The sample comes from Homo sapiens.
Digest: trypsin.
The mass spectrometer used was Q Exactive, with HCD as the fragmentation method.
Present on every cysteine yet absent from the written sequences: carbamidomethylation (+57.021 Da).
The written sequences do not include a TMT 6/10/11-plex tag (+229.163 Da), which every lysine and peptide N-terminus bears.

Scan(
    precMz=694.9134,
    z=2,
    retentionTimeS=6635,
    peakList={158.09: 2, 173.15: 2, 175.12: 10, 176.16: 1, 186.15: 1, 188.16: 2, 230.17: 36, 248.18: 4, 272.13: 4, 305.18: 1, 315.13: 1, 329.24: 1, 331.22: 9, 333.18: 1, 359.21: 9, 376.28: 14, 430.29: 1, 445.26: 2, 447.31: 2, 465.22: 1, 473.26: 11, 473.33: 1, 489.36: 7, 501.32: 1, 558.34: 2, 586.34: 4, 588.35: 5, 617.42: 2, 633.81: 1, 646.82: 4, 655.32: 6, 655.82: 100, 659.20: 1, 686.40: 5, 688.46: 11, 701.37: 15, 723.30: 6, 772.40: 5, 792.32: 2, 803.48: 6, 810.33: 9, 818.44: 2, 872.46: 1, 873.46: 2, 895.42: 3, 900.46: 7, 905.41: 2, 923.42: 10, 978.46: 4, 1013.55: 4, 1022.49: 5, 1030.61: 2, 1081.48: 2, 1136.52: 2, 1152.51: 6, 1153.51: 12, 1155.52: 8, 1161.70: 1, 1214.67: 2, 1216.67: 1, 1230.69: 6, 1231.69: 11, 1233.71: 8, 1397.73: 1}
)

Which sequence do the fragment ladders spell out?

With a charge of 2+, the precursor at m/z 694.9134 amounts to 1387.812 Da as a neutral molecule.

Reading from the C-terminal end, the y series starts at water plus a proton (19.018):
y1 376.28: +357.26 = K(+229.16)
y2 489.36: +113.08 = L/I
y3 617.42: +128.06 = Q
y4 688.46: +71.04 = A
y5 803.48: +115.02 = D
y7 1030.61: +227.13 = a gap consistent with A + R, or L/I + N, or Q + V
MH+ minus the last y ion: 358.21 = E with the terminal +229.16

b ions: N-terminus first, starting mass one proton (1.007):
b1 359.21: +358.20 = E with the terminal +229.16
b2 473.26: +114.05 = N
b3 586.34: +113.08 = L/I
b4 701.37: +115.03 = D
b5 772.40: +71.03 = A
b6 900.46: +128.06 = Q
b7 1013.55: +113.09 = L/I
Between the last b ion and the whole peptide (MH+ - H2O): 357.26 = K(+229.16)

matched_peptide = ENIDAQLK; calculated_mass = 1387.808 Da. These steps cannot tell L from I.

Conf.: secure, 99%
Interpreted peaks: 230.17 -> intact tag; 315.13 -> int. DAQ; 331.22 -> a1; 359.21 -> b1; 376.28 -> y1; 445.26 -> a2; 473.26 -> b2; 489.36 -> y2; 558.34 -> a3; 586.34 -> b3; 617.42 -> y3; 686.40 -> precursor-NH3^2; 688.46 -> y4; 701.37 -> b4; 772.40 -> b5; 803.48 -> y5; 872.46 -> a6; 900.46 -> b6; 1013.55 -> b7; 1030.61 -> y7